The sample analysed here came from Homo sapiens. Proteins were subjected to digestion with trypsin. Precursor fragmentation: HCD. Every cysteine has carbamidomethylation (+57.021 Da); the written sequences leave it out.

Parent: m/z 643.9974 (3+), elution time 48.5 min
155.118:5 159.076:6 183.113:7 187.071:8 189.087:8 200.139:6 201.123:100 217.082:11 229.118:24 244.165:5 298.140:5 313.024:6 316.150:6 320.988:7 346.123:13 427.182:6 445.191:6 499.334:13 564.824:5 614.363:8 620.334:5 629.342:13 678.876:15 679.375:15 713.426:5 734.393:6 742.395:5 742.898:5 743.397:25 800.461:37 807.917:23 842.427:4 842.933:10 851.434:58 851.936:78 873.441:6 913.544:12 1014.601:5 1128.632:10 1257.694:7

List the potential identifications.
N[Deamidated]LSEEVENTISVDRPVK 0.99

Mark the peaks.
| m/z | ion |
|---|---|
| 189.087 | SE-CO internal |
| 201.123 | a2 |
| 217.082 | SE internal |
| 229.118 | b2 |
| 298.140 | b3-H2O |
| 316.150 | b3 |
| 346.123 | SEE internal |
| 427.182 | b4-H2O |
| 445.191 | b4 |
| 499.334 | y4 |
| 564.824 | y10++ |
| 614.363 | y5 |
| 620.334 | y11-H2O++ |
| 629.342 | y11++ |
| 678.876 | y12++ |
| 679.375 | y12++ isotope |
| 713.426 | y6 |
| 734.393 | y13-H2O++ |
| 743.397 | y13++ |
| 800.461 | y7 |
| 807.917 | y14++ |
| 842.427 | y15-H2O++ |
| 851.434 | y15++ |
| 851.936 | y15++ isotope |
| 913.544 | y8 |
| 1014.601 | y9 |
| 1128.632 | y10 |

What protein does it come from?
Calpain-3 (CAPN3, P20807), residues 579 to 595.

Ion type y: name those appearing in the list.
y4, y5, y6, y7, y8, y9, y10, y11, y12, y13, y14 and y15.